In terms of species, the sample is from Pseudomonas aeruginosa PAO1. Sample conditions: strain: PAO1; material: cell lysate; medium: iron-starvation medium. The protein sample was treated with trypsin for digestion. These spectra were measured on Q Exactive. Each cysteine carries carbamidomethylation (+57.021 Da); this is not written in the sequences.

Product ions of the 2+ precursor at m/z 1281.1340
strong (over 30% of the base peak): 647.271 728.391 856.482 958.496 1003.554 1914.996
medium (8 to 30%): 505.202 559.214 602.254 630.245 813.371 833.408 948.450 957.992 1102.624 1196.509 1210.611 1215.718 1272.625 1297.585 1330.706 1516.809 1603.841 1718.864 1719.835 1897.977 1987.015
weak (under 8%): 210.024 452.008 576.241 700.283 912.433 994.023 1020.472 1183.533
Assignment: AAFGDNAPVDSWDLVFKPENIQK [probable]
Formula: C117H173N29O36
Monoisotopic mass: 2560.2598 Da
From protein: Putrescine-binding periplasmic protein SpuD (spuD, Q9I6J1)
Protein positions: 147-169
Species: Pseudomonas aeruginosa
Neutral mass: 2560.253 Da
Residues the ladder does not order: A1-N6, P8-V9, W12-D13, P18-K23
Annotated peaks:
728.391 → y6+
856.482 → y7+
1003.554 → y8+
1102.624 → y9+
1215.718 → y10+
1516.809 → y12+
1603.841 → y13+
1718.864 → y14+
1914.996 → y16+
957.992 → y16++
576.241 → b6+
647.271 → b7+
1897.977 → y16-NH3+
559.214 → b6-NH3+
630.245 → b7-NH3+
1272.625 → p-NH3++